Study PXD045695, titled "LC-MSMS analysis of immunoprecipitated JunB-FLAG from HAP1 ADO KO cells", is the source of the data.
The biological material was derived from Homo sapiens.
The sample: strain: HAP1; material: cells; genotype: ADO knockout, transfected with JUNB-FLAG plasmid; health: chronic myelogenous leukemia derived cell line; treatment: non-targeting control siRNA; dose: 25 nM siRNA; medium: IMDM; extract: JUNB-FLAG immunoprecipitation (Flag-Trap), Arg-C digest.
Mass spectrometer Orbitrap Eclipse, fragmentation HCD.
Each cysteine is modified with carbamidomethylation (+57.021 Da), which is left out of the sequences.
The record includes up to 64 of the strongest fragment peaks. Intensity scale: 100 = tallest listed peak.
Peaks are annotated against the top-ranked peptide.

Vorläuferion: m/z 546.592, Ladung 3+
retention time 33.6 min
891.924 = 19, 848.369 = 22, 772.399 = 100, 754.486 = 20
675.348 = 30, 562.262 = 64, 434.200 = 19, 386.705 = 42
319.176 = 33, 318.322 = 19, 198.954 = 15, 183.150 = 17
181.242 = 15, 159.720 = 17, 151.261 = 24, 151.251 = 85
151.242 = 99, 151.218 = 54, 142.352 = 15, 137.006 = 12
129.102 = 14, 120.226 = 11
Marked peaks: 319.176 = y3, 434.200 = y4, 562.262 = y5, 675.348 = y6, 772.399 = y7, 386.705 = y7^2+, 848.369 = b8-H2O
Potential peptides: {"TPMYGSQTPLQDGSR": 0.90}
Elemental formula: C68H108N20O25S; Monoisotopic mass: 1636.7515 Da; Matched intensity: 42%; Bonds covered: 5 of 14; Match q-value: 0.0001; From protein: Transcription elongation factor SPT5 (SUPT5H, O00267); Protein's organism: Homo sapiens; Observed mass: 1636.754 Da; Order not fixed by the main ion series: T1-T8, G13-R15